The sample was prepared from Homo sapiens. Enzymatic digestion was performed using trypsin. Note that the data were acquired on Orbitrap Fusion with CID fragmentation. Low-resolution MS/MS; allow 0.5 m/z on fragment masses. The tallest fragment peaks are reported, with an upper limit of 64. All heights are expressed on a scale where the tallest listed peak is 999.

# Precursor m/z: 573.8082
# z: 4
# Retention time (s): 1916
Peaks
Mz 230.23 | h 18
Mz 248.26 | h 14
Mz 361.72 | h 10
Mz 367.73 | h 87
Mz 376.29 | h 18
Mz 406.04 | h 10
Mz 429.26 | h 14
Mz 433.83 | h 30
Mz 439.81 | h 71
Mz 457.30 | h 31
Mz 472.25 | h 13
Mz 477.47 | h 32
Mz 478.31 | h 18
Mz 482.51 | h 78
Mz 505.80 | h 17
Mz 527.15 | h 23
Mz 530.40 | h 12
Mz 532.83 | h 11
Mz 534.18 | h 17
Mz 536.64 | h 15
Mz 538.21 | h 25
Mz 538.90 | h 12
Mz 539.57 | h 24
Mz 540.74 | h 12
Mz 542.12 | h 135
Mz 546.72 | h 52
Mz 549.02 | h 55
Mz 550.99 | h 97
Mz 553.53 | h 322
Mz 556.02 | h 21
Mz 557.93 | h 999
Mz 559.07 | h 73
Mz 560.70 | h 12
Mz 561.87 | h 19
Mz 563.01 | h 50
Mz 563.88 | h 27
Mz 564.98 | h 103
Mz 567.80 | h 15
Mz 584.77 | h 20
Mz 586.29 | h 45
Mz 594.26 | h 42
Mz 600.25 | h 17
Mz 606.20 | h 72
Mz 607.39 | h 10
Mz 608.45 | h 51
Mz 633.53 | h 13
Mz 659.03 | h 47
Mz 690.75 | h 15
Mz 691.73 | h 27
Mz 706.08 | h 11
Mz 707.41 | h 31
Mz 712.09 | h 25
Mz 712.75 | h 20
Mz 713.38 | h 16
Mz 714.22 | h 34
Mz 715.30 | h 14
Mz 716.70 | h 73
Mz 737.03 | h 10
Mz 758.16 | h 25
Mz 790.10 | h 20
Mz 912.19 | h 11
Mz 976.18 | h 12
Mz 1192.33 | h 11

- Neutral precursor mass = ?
  Neutral mass: 2291.204 Da; formula: (m/z − 1.00728) × 4.

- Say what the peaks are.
  457.30 [b2], 477.47 [y2], 482.51 [y4^2], 527.15 [y9^3], 542.12 [y5-H2O^2], 550.99 [y5^2], 586.29 [b3], 608.45 [y6^2], 659.03 [y7^2], 707.41 [y8-H2O^2], 714.22 [b4], 715.30 [b4+i], 716.70 [y8^2]

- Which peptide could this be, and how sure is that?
  [+229.1629]-NIEQM[+15.9949]DTDHK[+229.1629]ETK[+229.1629]
Confidence: confident

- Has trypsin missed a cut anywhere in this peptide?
  Number missed: 1, directly after K10.